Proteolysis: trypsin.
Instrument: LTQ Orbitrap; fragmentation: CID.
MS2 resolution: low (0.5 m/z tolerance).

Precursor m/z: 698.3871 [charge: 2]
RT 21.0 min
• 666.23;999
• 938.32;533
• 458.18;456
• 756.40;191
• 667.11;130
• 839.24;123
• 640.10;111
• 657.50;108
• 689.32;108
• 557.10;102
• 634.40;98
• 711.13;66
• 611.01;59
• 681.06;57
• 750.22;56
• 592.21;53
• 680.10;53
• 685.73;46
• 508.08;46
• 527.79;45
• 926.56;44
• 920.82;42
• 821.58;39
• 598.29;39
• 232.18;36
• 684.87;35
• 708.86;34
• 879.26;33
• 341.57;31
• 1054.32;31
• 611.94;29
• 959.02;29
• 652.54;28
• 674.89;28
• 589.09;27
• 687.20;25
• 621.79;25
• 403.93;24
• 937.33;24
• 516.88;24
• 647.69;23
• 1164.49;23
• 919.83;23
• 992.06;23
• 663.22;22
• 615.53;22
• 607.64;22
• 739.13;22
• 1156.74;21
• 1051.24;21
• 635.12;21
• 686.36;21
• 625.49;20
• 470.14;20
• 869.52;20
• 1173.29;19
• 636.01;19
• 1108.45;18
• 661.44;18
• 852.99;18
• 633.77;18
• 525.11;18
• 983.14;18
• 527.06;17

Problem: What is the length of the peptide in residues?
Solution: Residues: 13.

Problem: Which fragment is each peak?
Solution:
232.18  y2
458.18  y4
470.14  b4
527.79  y10^2+
557.10  y5
592.21  y11^2+
640.10  b6
689.32  precursor-H2O^2+
756.40  y7
839.24  b8
938.32  b9
1054.32  y10
1164.49  b11

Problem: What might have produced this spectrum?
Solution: {"IVEQGIAQVPEGR": "firm"}